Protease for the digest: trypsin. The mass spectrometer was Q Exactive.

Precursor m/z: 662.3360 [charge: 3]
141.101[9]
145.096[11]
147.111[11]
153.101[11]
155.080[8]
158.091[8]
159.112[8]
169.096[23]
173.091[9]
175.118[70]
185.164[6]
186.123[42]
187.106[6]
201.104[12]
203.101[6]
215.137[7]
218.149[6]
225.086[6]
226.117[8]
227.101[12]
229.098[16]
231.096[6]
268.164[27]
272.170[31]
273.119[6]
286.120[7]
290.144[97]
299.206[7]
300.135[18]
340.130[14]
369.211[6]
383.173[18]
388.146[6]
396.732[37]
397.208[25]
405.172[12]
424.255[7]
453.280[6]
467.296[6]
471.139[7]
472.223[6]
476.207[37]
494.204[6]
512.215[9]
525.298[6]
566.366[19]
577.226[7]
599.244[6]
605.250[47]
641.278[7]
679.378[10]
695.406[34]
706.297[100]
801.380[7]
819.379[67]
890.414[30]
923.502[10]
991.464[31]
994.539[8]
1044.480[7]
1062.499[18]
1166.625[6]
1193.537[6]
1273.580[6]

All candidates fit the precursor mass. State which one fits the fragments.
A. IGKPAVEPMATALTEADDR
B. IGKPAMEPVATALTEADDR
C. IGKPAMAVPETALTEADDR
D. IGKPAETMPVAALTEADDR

Final answer: A, IGKPAVEPMATALTEADDR. Count of matched b and y ions: 19 for A, 15 for B, 13 for C and 11 for D.

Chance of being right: 0.99
Explained peaks:
y6: 706.297
y2: 290.144
y1: 175.118
y7: 819.379
y5: 605.250
int GK: 186.123
y4: 476.207
b8^2+: 396.732
b7: 695.406
y9: 991.464
y8: 890.414
int PAV: 268.164
int PAVE: 397.208
int PA: 169.096
b6: 566.366
int PMA: 300.135
y10: 1062.499
int PM: 229.098
int PM-CO: 201.104
int EP: 227.101
y3: 405.172
b2-H2O: 153.101
int AT-CO: 145.096
b9: 923.502
b3-H2O^2+: 141.101
int AT: 173.091
y1-NH3: 158.091
int AT-H2O: 155.080
b10: 994.539
int LT: 215.137
b3: 299.206
y10-H2O: 1044.480
b5: 467.296
y2-NH3: 273.119
y11: 1193.537
int PMATA: 472.223
int TE: 231.096
int TE-CO: 203.101
b12: 1166.625
y3-NH3: 388.146